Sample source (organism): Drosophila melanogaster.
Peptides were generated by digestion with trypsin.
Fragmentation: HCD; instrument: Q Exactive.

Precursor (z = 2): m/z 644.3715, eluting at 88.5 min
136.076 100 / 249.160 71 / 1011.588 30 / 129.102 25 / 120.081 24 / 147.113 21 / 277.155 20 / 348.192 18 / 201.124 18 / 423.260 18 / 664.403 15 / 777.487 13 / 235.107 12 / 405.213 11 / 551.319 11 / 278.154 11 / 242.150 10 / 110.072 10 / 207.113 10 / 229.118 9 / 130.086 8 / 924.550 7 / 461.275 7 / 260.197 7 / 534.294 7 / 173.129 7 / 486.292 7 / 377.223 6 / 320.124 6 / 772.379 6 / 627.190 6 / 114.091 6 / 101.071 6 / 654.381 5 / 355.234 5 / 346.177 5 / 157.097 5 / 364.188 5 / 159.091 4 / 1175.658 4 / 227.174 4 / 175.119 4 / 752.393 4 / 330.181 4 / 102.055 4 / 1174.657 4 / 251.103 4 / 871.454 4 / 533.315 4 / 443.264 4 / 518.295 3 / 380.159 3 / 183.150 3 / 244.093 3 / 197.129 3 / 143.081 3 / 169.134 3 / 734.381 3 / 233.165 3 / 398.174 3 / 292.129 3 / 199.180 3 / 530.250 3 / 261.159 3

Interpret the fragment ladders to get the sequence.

Precursor neutral mass is 1286.728 Da (m/z 644.3715, charge state 2+).

Stepping through the y ions from the C-terminus, beginning from water plus a proton (19.018):
y1 147.113: +128.095 = K
y2 260.197: +113.084 = L/I
y3 423.260: +163.063 = Y
y4 551.319: +128.059 = Q
y5 664.403: +113.084 = L/I
y6 777.487: +113.084 = L/I
y7 924.550: +147.063 = F
y8 1011.588: +87.038 = S
y9 1174.657: +163.069 = Y
MH+ minus the last y ion: 113.08 = L/I

b ladder, read from the N-terminal end, beginning with a proton (1.007):
b2 277.155: +276.148 = possibly L/I + Y
b3 364.188: +87.033 = S

The spectrum is assigned to LYSFLLQYLK, calculated mass 1286.727 Da. The steps do not tell L from I, so the letters chosen there are not shown by the ladders.

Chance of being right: 0.99
Ion assignments: 147.113 y1, 260.197 y2, 423.260 y3, 551.319 y4, 664.403 y5, 777.487 y6, 924.550 y7, 1011.588 y8, 1174.657 y9, 277.155 b2, 364.188 b3, 129.102 y1-H2O, 130.086 y1-NH3, 534.294 y4-NH3, 346.177 b3-H2O, 249.160 a2, 199.180 internal-LL-CO, 207.113 internal-SF-CO, 227.174 internal-LL, 233.165 internal-FL-CO, 235.107 internal-SF, 242.150 internal-LQ, 251.103 internal-YS, 261.159 internal-FL, 292.129 internal-QY, 330.181 internal-SFL-H2O, 348.192 internal-SFL, 355.234 internal-LLQ, 380.159 internal-YSF-H2O, 398.174 internal-YSF, 405.213 internal-LQY, 461.275 internal-SFLL, 518.295 internal-LLQY, 101.071 imm. Q, 120.081 imm. F, 136.076 imm. Y, 1175.658 y9 13C